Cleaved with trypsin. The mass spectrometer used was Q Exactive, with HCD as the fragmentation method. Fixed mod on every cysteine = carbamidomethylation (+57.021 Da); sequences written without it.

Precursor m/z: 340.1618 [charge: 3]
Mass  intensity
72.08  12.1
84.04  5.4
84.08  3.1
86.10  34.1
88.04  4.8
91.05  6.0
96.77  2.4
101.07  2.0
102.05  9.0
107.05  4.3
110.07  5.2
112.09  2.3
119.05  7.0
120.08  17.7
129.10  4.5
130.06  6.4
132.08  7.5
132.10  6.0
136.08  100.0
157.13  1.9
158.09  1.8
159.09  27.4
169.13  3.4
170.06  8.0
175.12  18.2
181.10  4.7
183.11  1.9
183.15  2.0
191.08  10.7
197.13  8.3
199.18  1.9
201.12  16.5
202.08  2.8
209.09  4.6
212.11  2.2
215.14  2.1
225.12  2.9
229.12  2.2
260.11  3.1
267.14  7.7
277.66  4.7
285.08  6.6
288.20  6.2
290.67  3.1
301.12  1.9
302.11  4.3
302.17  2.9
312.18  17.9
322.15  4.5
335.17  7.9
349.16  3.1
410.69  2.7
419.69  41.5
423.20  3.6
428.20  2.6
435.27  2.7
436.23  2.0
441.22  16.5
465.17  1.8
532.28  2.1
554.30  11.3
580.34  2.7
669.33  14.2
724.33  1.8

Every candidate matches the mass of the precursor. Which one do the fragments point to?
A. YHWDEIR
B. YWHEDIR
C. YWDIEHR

(C)

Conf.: 99%
Interpreted peaks:
175.12 → y1
312.18 → y2
441.22 → y3
554.30 → y4
277.66 → y4²⁺
669.33 → y5
335.17 → y5²⁺
428.20 → y6²⁺
465.17 → b3
158.09 → y1-NH3
423.20 → y3-H2O
212.11 → y3-H2O²⁺
419.69 → y6-NH3²⁺
322.15 → a2
201.12 → DI-CO internal
229.12 → DI internal
302.11 → WD internal
84.04 → E-H2O immonium
86.10 → L/I immonium
88.04 → D immonium
102.05 → E immonium
110.07 → H immonium
112.09 → R-NH3 immonium
136.08 → Y immonium
159.09 → W immonium